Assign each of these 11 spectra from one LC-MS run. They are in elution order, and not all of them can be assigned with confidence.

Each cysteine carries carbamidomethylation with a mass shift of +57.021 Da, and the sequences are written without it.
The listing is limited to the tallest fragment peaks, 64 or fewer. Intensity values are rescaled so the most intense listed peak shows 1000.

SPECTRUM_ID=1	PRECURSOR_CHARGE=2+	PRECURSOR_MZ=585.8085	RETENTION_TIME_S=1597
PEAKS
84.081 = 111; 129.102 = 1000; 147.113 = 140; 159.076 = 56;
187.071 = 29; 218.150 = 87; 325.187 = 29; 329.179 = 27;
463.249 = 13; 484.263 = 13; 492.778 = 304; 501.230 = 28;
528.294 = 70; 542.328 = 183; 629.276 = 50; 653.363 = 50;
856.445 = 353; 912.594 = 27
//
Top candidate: DAKGEQPVQAK [99%]
Molecular formula: C49H83N15O18
Backbone bonds with an ion: 7 of 10
Source protein: RNA helicase (hrpA, Q88EC0)
Explained peaks: 84.081 = imm K-NH3; 129.102 = y1-H2O; 147.113 = y1; 159.076 = a2; 187.071 = b2; 218.150 = y2; 325.187 = int(QPV); 329.179 = y3-NH3; 484.263 = y9-NH3++; 492.778 = y9++; 501.230 = b5; 528.294 = y10++; 542.328 = y5; 653.363 = y6-NH3; 856.445 = y8

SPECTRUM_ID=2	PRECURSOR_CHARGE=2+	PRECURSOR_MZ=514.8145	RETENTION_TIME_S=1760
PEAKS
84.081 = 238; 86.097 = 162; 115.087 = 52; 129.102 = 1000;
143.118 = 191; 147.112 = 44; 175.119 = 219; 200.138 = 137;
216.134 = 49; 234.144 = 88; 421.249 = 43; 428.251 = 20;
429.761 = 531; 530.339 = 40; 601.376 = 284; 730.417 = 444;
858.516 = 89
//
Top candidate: GLKEAQVKR [90%]
Molecular formula: C44H81N15O13
Backbone bonds with an ion: 5 of 8
Explained peaks: 84.081 = imm K-NH3; 86.097 = imm L/I; 143.118 = a2; 175.119 = y1; 421.249 = y7-NH3++; 428.251 = b4; 429.761 = y7++; 530.339 = y4; 601.376 = y5; 730.417 = y6; 858.516 = y7

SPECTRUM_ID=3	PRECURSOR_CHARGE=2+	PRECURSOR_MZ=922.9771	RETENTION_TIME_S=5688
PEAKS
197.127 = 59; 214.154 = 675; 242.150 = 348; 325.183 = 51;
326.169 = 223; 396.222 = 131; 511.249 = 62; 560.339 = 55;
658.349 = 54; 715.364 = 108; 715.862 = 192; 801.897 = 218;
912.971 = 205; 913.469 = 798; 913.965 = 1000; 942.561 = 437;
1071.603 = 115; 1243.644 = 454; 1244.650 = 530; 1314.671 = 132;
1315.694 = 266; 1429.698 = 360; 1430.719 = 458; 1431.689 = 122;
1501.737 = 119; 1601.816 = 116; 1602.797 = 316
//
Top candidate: no peptide assigned

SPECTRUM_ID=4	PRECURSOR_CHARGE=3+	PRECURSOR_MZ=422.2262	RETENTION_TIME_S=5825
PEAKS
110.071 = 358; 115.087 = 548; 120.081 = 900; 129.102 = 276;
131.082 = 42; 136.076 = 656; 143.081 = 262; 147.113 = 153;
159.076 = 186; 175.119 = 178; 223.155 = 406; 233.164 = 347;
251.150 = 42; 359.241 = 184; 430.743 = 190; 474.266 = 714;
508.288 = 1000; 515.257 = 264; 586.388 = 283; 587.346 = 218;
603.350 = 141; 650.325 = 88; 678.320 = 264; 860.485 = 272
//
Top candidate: ERTQYLDALR [95%]
Molecular formula: C54H89N17O18
Backbone bonds with an ion: 5 of 9
Source protein: Biosynthetic arginine decarboxylase (speA, Q88QC7)
Explained peaks: 136.076 = imm Y; 175.119 = y1; 359.241 = y3; 474.266 = y4; 515.257 = b4; 587.346 = y5; 650.325 = a5; 678.320 = b5

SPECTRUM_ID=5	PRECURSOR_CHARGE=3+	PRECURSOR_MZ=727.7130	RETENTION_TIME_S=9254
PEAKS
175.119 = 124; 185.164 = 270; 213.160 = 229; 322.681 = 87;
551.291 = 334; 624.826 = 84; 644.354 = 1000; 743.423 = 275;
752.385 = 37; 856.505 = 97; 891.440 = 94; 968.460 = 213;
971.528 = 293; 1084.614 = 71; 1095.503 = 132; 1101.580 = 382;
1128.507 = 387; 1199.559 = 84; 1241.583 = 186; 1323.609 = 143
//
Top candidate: unidentified

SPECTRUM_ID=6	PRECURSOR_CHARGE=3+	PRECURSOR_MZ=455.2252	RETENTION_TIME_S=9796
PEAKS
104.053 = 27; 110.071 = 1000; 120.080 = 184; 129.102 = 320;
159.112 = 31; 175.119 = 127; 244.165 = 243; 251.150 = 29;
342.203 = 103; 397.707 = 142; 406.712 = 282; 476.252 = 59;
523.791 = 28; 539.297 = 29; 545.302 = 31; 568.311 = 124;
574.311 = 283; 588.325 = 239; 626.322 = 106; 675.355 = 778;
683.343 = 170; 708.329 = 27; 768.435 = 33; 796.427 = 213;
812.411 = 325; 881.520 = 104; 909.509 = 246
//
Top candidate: none found

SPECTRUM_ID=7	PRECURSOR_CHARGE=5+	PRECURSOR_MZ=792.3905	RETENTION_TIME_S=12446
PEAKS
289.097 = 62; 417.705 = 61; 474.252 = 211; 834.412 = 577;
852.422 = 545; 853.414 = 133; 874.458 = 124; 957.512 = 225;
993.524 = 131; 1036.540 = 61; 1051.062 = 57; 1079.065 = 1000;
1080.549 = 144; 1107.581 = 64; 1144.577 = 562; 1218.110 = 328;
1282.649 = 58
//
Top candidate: HLAVASDGTIAACQQFMGDADETAELLAIKRPGEPFK [60%]
Explained peaks: 289.097 = int(CQ); 417.705 = b9-H2O++; 474.252 = b10-H2O++; 834.412 = b9-H2O; 852.422 = b9; 957.512 = y17++; 1036.540 = b11; 1079.065 = y20++; 1107.581 = b12; 1144.577 = y21++; 1218.110 = y22++

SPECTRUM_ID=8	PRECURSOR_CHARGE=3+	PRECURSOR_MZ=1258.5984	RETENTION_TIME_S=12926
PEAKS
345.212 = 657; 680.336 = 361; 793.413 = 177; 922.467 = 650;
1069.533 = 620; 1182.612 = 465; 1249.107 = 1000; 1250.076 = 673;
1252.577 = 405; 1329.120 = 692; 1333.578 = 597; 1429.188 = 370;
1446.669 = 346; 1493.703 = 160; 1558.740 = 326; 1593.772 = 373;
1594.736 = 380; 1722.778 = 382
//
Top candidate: no confident match

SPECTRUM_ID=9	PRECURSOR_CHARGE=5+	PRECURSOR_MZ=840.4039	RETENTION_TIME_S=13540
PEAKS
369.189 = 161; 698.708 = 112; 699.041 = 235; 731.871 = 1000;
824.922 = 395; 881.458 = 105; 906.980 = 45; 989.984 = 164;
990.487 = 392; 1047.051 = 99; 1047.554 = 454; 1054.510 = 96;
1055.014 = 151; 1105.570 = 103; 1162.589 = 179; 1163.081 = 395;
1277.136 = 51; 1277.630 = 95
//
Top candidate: unidentified

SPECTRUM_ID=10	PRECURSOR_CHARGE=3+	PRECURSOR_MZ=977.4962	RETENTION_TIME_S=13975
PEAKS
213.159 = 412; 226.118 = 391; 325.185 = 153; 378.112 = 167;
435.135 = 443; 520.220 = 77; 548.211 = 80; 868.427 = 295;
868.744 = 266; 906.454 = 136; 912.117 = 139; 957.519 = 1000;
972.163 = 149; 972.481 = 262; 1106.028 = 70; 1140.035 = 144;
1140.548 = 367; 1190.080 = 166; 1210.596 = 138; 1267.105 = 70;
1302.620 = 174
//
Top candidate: unassigned

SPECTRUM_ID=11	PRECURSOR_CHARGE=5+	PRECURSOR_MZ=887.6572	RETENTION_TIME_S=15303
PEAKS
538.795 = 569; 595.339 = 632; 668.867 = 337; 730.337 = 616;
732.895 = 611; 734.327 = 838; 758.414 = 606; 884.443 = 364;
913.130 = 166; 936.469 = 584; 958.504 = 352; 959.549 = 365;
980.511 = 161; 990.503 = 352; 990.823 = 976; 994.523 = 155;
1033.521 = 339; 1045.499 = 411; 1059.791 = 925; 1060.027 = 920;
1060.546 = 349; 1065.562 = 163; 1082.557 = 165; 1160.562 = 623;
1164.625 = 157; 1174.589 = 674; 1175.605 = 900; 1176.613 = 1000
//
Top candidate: no confident match

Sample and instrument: Taxon: Pseudomonas putida KT2440. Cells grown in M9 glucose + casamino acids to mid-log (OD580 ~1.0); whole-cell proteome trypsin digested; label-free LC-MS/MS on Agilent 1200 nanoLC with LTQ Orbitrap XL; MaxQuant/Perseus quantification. Experimental condition: strain: PaW85 (KT2440 isogenic); material: whole cells; genotype: truA deletion; medium: M9 glucose + casamino acids; time: mid-log phase. The peptides come from proteins digested with trypsin. Instrument of acquisition: LTQ Orbitrap XL.